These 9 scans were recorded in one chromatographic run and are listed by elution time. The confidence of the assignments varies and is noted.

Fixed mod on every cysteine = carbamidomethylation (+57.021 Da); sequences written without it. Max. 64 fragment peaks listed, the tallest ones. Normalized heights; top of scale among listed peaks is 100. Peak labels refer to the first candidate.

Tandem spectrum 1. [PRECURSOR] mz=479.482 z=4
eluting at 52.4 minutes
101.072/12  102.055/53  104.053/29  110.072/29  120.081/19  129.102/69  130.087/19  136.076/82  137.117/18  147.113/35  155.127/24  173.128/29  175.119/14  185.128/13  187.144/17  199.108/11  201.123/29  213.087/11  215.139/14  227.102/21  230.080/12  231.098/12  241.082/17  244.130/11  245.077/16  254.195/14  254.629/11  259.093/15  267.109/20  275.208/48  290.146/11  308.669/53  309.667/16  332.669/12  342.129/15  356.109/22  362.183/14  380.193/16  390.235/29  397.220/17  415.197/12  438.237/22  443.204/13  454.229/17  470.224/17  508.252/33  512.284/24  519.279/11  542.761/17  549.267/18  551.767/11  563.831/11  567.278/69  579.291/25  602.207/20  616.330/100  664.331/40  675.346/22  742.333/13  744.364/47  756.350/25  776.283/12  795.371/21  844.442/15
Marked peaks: y1+ +K 147.113, y2+ +K 275.208, y3+ +N[+0.9840] 390.235, y4+ +E 519.279, y5+ +P 616.330, y5++ 308.669, y7+ +DL 844.442, y9++ +EE 551.767, b2+ +ET 231.098, y1-H2O+ 129.102, y1-NH3+ 130.087, y9-H2O++ 542.761, b2-H2O+ 213.087, b4-H2O+ 438.237, b5-H2O+ 567.278, b6-H2O+ 664.331, b6-H2O++ 332.669, b7-H2O+ 795.371, a1+ 102.055, internal PEN[+0.9840] 342.129, internal PEN[+0.9840]K 470.224, immonium M 104.053
Best candidate: ETKPEPMEEDLPEN[+0.9840]KK (very high, 99%)

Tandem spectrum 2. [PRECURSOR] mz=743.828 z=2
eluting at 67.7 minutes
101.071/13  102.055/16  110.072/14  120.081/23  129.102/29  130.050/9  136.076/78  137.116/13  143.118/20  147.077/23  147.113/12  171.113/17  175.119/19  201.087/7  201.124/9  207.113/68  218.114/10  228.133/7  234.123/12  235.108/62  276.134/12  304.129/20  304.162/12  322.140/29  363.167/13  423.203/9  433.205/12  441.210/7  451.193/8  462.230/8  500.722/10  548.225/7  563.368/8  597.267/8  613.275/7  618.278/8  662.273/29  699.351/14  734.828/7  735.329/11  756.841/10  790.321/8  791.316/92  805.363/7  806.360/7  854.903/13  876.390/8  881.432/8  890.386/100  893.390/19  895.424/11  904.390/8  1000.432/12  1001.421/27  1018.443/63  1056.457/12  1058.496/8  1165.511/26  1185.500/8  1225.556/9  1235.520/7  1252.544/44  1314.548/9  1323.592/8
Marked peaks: y1+ +R 175.119, y2+ +E 304.162, y3+ +Q[+0.9840] 433.205, y5+ +ND 662.273, y6+ +E 791.316, y7+ +V 890.386, y8+ +Q 1018.443, y9+ +F 1165.511, y10+ +S 1252.544, y11+ +A 1323.592, b2+ +YA 235.108, b3+ +S 322.140, b5+ +FQ 597.267, y8-H2O+ 1000.432, y8-NH3+ 1001.421, y8-H2O++ 500.722, y10-NH3+ 1235.520, b3-H2O+ 304.129, b4-H2O+ 451.193, a2+ 207.113, internal QV 228.133, internal FQ 276.134, internal SFQ 363.167, immonium Q 101.071, immonium E 102.055, immonium F 120.081, immonium Y 136.076
Best candidate: YASFQVENDQ[+0.9840]ER (very high, 99%)

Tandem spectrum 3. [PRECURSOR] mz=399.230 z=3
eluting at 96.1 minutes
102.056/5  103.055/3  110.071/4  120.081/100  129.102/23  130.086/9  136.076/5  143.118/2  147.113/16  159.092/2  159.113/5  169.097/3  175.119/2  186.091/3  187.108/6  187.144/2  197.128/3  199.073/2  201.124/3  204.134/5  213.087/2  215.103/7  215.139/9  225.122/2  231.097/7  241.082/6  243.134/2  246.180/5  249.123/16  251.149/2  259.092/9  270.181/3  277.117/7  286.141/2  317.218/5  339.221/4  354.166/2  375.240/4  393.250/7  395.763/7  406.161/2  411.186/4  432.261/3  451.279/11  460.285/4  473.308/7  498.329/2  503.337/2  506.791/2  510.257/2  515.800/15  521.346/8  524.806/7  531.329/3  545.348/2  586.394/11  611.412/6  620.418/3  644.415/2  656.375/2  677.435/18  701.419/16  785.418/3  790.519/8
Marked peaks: y1+ +K 147.113, y2+ +V 246.180, y3+ +F 393.250, y3++ 197.128, y4+ +K 521.346, y5+ +V 620.418, y6+ +G 677.435, y6++ 339.221, y7+ +L 790.519, y7++ 395.763, y8++ +E 460.285, y9++ +E 524.806, b2+ +FE 277.117, b3+ +E 406.161, y1-H2O+ 129.102, y1-NH3+ 130.086, y3-H2O+ 375.240, y4-H2O+ 503.337, y8-H2O++ 451.279, y9-H2O++ 515.800, b7-H2O+ 785.418, a2+ 249.123, internal EL-CO 215.139, internal EL-H2O 225.122, internal EE-CO 231.097, internal EE-H2O 241.082, internal EL 243.134, internal EE 259.092, internal LGV 270.181, internal GVKF 432.261, immonium E 102.056, immonium F 120.081
Best candidate: FEELGVKFVK (very high, 99%)

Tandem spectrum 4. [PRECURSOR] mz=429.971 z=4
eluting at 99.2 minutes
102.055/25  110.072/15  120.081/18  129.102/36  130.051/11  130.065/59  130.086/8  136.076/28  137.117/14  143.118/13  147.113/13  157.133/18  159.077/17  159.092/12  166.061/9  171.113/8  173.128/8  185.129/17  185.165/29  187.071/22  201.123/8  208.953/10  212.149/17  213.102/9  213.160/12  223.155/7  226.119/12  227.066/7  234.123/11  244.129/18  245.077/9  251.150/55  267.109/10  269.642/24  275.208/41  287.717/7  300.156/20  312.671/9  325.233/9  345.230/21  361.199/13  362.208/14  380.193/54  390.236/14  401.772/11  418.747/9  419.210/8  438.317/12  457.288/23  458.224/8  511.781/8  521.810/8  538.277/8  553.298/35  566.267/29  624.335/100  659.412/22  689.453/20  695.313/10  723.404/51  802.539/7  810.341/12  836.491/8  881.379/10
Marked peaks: y1+ +K 147.113, y2+ +K 275.208, y3+ +D 390.236, y4+ +Y 553.298, y5+ +A 624.335, y5++ 312.671, y6+ +V 723.404, y6++ 362.208, y7+ +L 836.491, y7++ 418.747, y9++ +DA 511.781, b2+ +LH 251.150, b3+ +E 380.193, b4+ +W 566.267, b5+ +E 695.313, b6+ +D 810.341, b7+ +A 881.379, y1-H2O+ 129.102, y1-NH3+ 130.086, a2+ 223.155, a4+ 538.277, internal VA-CO 143.118, internal AL-CO 157.133, internal DA-CO 159.077, internal VA 171.113, internal AL 185.129, internal LV-CO 185.165, internal DA 187.071, internal LV 213.160, internal ED-H2O 227.066, internal DK 244.129, internal ED 245.077, internal HE 267.109, internal DAL 300.156, immonium E 102.055, immonium H 110.072, immonium Y 136.076, immonium W 159.092
Best candidate: LHEWEDALVAYDKK (very high, 99%)

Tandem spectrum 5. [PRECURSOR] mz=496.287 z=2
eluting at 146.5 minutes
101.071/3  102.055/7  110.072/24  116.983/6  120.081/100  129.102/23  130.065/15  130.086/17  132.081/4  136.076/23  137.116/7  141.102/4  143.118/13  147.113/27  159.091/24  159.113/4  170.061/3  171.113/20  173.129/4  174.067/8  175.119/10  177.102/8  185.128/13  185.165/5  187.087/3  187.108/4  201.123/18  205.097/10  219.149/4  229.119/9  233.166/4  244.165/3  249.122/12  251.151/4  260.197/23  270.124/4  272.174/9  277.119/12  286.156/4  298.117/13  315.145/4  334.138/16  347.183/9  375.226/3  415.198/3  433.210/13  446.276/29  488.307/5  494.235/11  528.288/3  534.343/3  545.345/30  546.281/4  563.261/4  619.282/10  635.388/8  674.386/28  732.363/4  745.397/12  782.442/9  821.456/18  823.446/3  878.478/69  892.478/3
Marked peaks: y1+ +K 147.113, y2+ +L 260.197, y3+ +W 446.276, y4+ +V 545.345, y5+ +Q[+0.9840] 674.386, y6+ +F 821.456, y7+ +G 878.478, b2+ +LG 171.113, y1-H2O+ 129.102, y1-NH3+ 130.086, a2+ 143.118, internal GF-CO 177.102, internal Q[+0.9840]V-CO 201.123, internal GF 205.097, internal Q[+0.9840]V 229.119, internal FQ[+0.9840]-CO 249.122, internal FQ[+0.9840] 277.119, internal VW 286.156, internal GFQ[+0.9840] 334.138, internal Q[+0.9840]VW 415.198, internal GFQ[+0.9840]V 433.210, immonium F 120.081, immonium W 159.091
Best candidate: LGFQ[+0.9840]VWLK (very high, 99%)

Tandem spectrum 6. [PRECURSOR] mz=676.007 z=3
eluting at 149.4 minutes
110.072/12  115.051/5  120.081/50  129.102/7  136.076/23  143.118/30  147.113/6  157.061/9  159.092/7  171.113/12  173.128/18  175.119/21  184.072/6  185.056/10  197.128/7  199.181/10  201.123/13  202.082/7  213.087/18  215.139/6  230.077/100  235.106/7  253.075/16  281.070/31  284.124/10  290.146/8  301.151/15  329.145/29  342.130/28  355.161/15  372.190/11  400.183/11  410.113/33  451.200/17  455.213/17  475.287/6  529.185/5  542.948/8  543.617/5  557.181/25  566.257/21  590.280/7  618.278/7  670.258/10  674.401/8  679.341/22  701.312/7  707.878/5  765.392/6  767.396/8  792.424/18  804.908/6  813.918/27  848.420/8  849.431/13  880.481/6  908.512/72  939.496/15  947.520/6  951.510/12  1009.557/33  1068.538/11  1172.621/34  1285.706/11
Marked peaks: y1+ +R 175.119, y5+ 674.401, y7+ +PH 908.512, y8+ +T 1009.557, y9+ +Y 1172.621, y10+ +L 1285.706, y11++ +E 707.878, y12++ +D 765.392, y13++ +P 813.918, y14++ +A 849.431, b2+ +NN[+0.9840] 230.077, b3+ +V 329.145, b4+ +A 400.183, y13-H2O++ 804.908, a2+ 202.082, a3+ 301.151, a4+ 372.190, internal VA-CO 143.118, internal VA 171.113, internal PD 213.087, internal APD 284.124, internal PDE 342.130, internal PDEL 455.213, internal PDELY 618.278, immonium H 110.072, immonium Y 136.076, immonium W 159.092
Best candidate: NN[+0.9840]VAPDELYTPHSWLLR (moderate, 65%); alternatively N[+0.9840]NVAPDELYTPHSWLLR (very low, 35%)

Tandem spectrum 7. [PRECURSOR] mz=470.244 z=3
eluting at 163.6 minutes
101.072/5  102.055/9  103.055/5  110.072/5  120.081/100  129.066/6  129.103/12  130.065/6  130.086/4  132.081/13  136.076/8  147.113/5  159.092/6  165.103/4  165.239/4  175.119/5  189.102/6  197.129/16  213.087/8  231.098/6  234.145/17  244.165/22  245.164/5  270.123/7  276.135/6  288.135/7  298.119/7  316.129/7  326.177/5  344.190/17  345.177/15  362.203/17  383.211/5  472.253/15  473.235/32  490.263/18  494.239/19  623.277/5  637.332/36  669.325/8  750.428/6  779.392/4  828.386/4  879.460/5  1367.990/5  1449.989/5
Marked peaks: y1+ +K 147.113, y2+ +S 234.145, y3+ +Q 362.203, y4+ +Q 490.263, y5+ +F 637.332, y7+ +EL 879.460, b2+ +EW 316.129, y1-H2O+ 129.103, y1-NH3+ 130.086, y3-H2O+ 344.190, y3-NH3+ 345.177, y4-H2O+ 472.253, y4-NH3+ 473.235, b2-H2O+ 298.119, a1+ 102.055, a2+ 288.135, internal TE-H2O 213.087, internal TE 231.098, internal FQ 276.135, immonium Q 101.072, immonium F 120.081, immonium W 159.092
Best candidate: EWLTELFQQSK (very high, 99%)

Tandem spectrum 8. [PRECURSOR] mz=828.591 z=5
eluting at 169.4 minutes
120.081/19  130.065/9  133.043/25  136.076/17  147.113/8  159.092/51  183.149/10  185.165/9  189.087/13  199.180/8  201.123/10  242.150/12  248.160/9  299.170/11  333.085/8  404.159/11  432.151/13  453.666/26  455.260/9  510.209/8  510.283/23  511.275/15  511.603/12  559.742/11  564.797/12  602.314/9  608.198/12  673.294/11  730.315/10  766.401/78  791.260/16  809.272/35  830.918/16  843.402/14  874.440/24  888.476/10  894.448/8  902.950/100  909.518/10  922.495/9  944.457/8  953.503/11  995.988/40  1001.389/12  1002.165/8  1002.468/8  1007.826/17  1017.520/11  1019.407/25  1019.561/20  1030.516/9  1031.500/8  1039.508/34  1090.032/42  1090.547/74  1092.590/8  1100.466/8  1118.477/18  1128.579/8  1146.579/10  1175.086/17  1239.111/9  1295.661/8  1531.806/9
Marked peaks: y1+ +K 147.113, y2+ +T 248.160, y13+ 1531.806, y13++ 766.401, y13+++ 511.275, y14++ +E 830.918, y15++ +S 874.440, y16++ +G 902.950, y17++ +W 995.988, y18++ +S 1039.508, y19++ +T 1090.032, y20++ +I 1146.579, y21++ +G 1175.086, y22++ +Q 1239.111, y23++ +L 1295.661, y27+++ 1007.826, b2+ +ST 189.087, b6+ 608.198, b9+ +SGG 809.272, b11+ +PL 1019.407, b12+ +V 1118.477, y16-NH3++ 894.448, b9-H2O+ 791.260, b11-H2O+ 1001.389, b12-H2O+ 1100.466, internal SL 201.123, internal LQ 242.150, internal LQG 299.170, internal CN[+0.9840]G 333.085, immonium C(cam) 133.043, immonium Y 136.076, immonium W 159.092
Best candidate: STCSGDSGGPLVCN[+0.9840]GVLQGITSWGSEPCALPERPSLYTK (high, 85%)

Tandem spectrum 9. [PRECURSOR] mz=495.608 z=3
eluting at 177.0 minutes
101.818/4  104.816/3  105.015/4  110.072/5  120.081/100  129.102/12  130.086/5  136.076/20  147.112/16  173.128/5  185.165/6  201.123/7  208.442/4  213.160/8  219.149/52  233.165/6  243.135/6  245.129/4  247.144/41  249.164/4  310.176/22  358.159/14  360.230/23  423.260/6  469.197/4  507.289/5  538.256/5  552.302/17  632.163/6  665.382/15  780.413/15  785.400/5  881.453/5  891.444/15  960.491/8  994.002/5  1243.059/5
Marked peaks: y1+ +K 147.112, y2+ +Y 310.176, y3+ +I 423.260, y4+ +E 552.302, y5+ +L 665.382, y6+ +D 780.413, y7+ +T 881.453, b2+ +FV 247.144, b3+ +I 360.230, y1-H2O+ 129.102, y1-NH3+ 130.086, a2+ 219.149, internal VI-CO 185.165, internal VI 213.160, internal LE 243.135, internal FP 245.129, internal DLE 358.159, immonium F 120.081, immonium Y 136.076
Best candidate: FVIFPTDLEIYK (very high, 99%)

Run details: Species of origin: Homo sapiens. Conditions of this sample: material: prostate tissue, FFPE radical prostatectomy; extract: whole cell protein extract, FASP digest; method: super-SILAC spike-in, SAX fractionation, Q Exactive. The proteins were cleaved with trypsin. Fragmentation mode: HCD.